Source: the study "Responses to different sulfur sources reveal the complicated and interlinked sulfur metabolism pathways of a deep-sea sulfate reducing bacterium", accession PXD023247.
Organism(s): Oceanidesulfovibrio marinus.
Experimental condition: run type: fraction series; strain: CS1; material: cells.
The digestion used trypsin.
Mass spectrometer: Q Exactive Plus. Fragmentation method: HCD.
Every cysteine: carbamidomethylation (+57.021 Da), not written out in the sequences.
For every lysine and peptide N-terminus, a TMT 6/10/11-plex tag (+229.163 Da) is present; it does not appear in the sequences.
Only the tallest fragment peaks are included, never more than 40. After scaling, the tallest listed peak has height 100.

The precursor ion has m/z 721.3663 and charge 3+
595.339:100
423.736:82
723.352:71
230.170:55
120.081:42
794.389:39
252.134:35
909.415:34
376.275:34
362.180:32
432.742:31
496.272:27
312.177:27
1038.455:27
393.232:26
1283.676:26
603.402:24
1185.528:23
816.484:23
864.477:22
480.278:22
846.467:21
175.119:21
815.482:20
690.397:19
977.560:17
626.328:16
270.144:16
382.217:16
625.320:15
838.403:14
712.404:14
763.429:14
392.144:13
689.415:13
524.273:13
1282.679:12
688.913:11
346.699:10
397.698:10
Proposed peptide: HEVPATLFEDAPNAEHR, confident, 99%
Molecular formula: C92[13C]4H145N26[15N]O30 | Theoretical neutral mass: 2161.0755 Da | Mass error: +0.7 ppm | Bond coverage: 12 of 16 | Stretches of unproven order: H1-E2, P12-E15
What each peak is:
- imm F, 120.08
- y1, 175.12
- whole tag, 230.17
- int PAT-H2O, 252.13
- int PAT, 270.14
- y2, 312.18
- b4^2+, 346.70
- y6^2+, 362.18
- b5^2+, 382.22
- int FED, 392.14
- y7^2+, 397.70
- b6-H2O^2+, 423.74
- b6^2+, 432.74
- b7-H2O^2+, 480.28
- b2, 496.27
- b3, 595.34
- y6, 723.35
- b5, 763.43
- y7, 794.39
- b6-H2O, 846.47
- b6, 864.48
- y8, 909.42
- b7, 977.56
- y9, 1038.46
- y10, 1185.53